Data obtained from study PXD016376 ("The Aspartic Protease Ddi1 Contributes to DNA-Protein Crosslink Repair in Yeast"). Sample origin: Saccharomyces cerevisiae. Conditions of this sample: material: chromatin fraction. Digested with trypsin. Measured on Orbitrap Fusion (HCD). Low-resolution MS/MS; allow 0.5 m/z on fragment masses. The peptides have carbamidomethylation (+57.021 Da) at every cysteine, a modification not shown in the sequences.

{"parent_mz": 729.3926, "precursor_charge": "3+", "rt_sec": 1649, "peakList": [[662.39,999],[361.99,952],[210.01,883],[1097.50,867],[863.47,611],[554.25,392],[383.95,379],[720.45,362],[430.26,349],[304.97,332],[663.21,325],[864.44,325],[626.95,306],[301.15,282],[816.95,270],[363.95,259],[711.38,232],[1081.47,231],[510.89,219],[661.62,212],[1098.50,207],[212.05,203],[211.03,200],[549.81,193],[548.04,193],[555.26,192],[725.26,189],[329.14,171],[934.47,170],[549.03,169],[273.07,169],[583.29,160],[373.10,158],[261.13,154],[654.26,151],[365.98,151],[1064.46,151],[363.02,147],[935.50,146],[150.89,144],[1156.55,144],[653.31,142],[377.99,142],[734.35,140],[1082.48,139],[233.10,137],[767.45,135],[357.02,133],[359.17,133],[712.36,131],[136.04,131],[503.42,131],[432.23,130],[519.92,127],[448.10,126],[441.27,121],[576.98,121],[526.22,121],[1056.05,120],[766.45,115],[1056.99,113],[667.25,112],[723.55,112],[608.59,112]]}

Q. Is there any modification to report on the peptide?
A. Yes, it has a heavy SILAC label on R1, a heavy SILAC label on K5, a heavy SILAC label on K7 and a heavy SILAC label on R19.

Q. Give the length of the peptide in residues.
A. 19 amino acid residues.

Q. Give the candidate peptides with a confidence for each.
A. R(+10.01)EDDK(+8.01)PK(+8.01)EEVAPLVPSANR(+10.01) [99%]

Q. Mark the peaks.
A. 383.95 = y7^2+ | 432.23 = y8^2+ | 526.22 = b4 | 554.25 = y5 | 555.26 = y5 13C | 626.95 = b10^2+ | 653.31 = y6 | 662.39 = b5 or b11^2+ | 723.55 = parent-18^3+ | 766.45 = y7 | 767.45 = b13^2+ | 816.95 = b14^2+ | 863.47 = y8 | 864.44 = y8 13C | 934.47 = y9

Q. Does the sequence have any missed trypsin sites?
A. None were missed.

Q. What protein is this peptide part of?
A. Eukaryotic initiation factor 4F subunit p150 (TIF4631, P39935), residues 560 to 578.

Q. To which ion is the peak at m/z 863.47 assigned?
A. You are looking at y8 at m/z 863.47, which corresponds to the last 8 residues (PLVPSANR), charge 1+.

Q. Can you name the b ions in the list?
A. b4, b10, b13 and b14.